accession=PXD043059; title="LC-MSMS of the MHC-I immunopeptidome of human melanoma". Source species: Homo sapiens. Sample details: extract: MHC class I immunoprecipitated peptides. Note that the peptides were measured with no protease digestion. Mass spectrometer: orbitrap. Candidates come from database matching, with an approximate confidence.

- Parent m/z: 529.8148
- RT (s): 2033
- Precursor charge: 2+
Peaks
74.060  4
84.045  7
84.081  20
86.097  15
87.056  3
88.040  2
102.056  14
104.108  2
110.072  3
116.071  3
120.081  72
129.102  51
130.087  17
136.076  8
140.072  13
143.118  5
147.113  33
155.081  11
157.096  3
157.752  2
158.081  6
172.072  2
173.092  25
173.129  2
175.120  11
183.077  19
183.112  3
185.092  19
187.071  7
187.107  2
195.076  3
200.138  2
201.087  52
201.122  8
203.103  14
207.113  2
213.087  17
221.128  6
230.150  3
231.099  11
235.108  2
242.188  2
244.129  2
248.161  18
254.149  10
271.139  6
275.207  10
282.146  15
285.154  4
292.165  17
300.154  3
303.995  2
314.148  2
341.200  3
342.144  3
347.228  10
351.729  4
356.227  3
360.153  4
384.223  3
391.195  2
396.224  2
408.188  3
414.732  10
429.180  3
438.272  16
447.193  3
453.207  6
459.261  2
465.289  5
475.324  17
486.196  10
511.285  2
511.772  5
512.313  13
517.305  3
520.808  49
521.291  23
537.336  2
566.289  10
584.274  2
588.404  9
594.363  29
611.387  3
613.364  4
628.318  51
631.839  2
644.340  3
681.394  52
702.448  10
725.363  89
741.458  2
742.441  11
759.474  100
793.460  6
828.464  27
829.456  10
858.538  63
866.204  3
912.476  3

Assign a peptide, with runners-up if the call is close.
EAVGNIKVTK - almost certain

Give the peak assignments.
- 74.060: immonium T
- 84.045: immonium E-H2O
- 84.081: immonium K-NH3
- 86.097: immonium L/I
- 87.056: immonium N
- 102.056: a_1
- 129.102: y_1-H2O
- 130.087: y_1-NH3
- 147.113: y_1
- 157.096: internal-VG
- 172.072: internal-GN
- 173.092: a_2
- 173.129: internal-VT-CO
- 183.077: b_2-H2O
- 183.112: internal-VT-H2O
- 201.087: b_2
- 201.122: internal-VT
- 230.150: y_2-H2O
- 242.188: internal-IK
- 248.161: y_2
- 271.139: internal-VGN
- 282.146: b_3-H2O
- 285.154: internal-GNI
- 300.154: b_3
- 347.228: y_3
- 351.729: y_6^2
- 356.227: internal-NIK
- 384.223: internal-VGNI
- 453.207: b_5-H2O
- 465.289: y_9^2
- 475.324: y_4
- 520.808: precursor-H2O^2
- 521.291: precursor-NH3^2
- 566.289: b_6-H2O
- 588.404: y_5
- 702.448: y_6
- 741.458: y_7-H2O
- 742.441: y_7-NH3
- 759.474: y_7
- 793.460: b_8-H2O
- 858.538: y_8
Further peaks fit a co-eluting peptide: ETFSGVYKK/2 at m/z 529.78, with b_2 231.099, y_2 275.207, y_3 438.272, y_4 537.336, y_5 594.363, y_6 681.394, y_7 828.464